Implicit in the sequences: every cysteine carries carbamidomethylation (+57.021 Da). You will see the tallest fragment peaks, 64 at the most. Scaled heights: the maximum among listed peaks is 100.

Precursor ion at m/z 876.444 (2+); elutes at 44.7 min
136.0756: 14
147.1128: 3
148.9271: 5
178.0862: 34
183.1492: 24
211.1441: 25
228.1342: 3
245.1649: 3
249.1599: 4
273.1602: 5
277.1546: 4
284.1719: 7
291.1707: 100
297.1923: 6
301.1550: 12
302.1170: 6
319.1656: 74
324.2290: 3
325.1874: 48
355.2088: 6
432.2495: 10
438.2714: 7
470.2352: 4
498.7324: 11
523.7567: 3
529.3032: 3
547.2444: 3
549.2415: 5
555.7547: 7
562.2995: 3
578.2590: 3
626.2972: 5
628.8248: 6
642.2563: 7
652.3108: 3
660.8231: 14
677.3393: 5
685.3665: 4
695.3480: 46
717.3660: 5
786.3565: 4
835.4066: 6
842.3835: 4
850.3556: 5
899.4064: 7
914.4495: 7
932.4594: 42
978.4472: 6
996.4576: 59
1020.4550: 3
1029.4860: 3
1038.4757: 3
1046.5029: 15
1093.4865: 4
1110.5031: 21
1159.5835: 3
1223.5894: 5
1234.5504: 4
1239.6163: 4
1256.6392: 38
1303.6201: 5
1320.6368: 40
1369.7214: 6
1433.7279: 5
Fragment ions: a2 at 291.17, b2 at 319.17, y9 at 996.46, int. PIN at 325.19, y6 at 695.35, y9-CH4SO at 932.46, y12 at 1320.64, y12-CH4SO at 1256.64, a1 at 178.09, int. LP at 211.14, int. LP-CO at 183.15, y10 at 1110.50, y10-CH4SO at 1046.50, imm(Y) at 136.08, y12^2 at 660.82, b2-H2O at 301.16, y9^2 at 498.73, b3 at 432.25, y2 at 284.17, y10^2 at 555.75, int. LPIN at 438.27, y8 at 899.41, int. PGM(ox)PQD at 642.26, y13-CH4SO at 1369.72, y8-CH4SO at 835.41, y9-H2O at 978.45, int. PGM(ox) at 302.12, y3 at 355.21, y12-CH4SO^2 at 628.82, y6-H2O at 677.34, y12-NH3 at 1303.62, y11 at 1223.59, y13 at 1433.73, y13^2 at 717.37, int. PINPGM(ox) at 626.30, int. PQDAH at 549.24, y7 at 842.38, y13-CH4SO^2 at 685.37, y4 at 470.24, y11-CH4SO at 1159.58, y10-CH4SO^2 at 523.76, b4 at 529.30, int. IN at 228.13, y12-NH3^2 at 652.31, y1 at 147.11, y10-NH3^2 at 547.24, int. ILP at 324.23
Sequence: (ac)-YILPINPGM(ox)PQDAHK
Confidence in the match: highly likely
Alternative assignments: none in contention
Calculated monoisotopic mass: 1750.8712 Da | Matched intensity: 92% | Precursor neutral mass: 1750.873 Da | Residues the ladder does not order: Y1-I2, P10-Q11

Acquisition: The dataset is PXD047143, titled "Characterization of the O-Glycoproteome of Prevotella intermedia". Source species: Prevotella intermedia ATCC 25611 = DSM 20706. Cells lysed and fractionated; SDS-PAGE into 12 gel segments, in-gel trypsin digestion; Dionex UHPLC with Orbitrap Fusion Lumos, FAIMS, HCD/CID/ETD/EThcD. Sample details: strain: ATCC 25611. The proteins had been digested by trypsin. The instrument was Orbitrap Fusion Lumos.